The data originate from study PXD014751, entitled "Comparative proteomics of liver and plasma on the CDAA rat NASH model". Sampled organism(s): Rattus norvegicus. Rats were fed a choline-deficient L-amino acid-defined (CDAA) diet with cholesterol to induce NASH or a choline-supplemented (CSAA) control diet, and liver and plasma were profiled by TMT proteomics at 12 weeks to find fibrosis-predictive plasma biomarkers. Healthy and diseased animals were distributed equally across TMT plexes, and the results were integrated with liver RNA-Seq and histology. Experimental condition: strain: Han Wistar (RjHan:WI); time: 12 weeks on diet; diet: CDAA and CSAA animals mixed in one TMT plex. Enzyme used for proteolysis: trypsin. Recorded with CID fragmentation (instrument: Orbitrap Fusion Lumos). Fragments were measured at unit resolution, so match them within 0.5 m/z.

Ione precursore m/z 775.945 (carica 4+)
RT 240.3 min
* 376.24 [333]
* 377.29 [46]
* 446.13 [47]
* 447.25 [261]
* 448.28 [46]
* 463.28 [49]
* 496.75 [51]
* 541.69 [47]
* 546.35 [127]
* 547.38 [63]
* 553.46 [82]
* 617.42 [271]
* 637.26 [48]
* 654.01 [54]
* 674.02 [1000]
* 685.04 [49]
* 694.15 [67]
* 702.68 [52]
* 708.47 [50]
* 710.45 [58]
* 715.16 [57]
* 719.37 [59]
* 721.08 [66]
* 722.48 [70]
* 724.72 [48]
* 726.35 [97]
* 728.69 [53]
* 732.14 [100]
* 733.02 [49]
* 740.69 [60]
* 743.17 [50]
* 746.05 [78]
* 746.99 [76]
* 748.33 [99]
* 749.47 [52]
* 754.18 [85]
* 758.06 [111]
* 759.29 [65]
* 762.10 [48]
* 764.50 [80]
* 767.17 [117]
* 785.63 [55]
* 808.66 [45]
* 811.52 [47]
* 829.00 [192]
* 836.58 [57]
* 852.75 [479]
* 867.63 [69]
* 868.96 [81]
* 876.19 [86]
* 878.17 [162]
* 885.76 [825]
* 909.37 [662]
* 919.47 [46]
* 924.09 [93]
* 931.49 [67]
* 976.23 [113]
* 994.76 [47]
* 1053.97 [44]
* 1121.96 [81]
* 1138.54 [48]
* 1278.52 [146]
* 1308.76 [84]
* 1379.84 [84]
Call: (+229.16)-LHQLAAELQLPDLQLEEALEAVAK(+229.16)
Estimated confidence: 99%
Modified residues: a TMT 6/10/11-plex tag on the N-terminus and a TMT 6/10/11-plex tag on K24; Monoisotopic mass: 3099.7585 Da; Bond coverage: 11 of 23; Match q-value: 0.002; Source protein: Glycerate kinase (Glyctk, Q0VGK3); Residues: 374-397; Organism: Rattus norvegicus; Residues whose order the peaks leave open: H2-E7, Q9-L10, D12-L13, Q14-A18, L19-E20
Labelled peaks: [(376.24, "y1"), (377.29, "y1 isotope"), (447.25, "y2"), (448.28, "y2 isotope"), (496.75, "b7++"), (546.35, "y3"), (553.46, "b8++"), (617.42, "y4"), (674.02, "b10++"), (722.48, "b11++"), (764.50, "a5"), (836.58, "b13++"), (868.96, "y14-H2O++"), (878.17, "y14++"), (1121.96, "b18++"), (1278.52, "b21++"), (1379.84, "y23++")]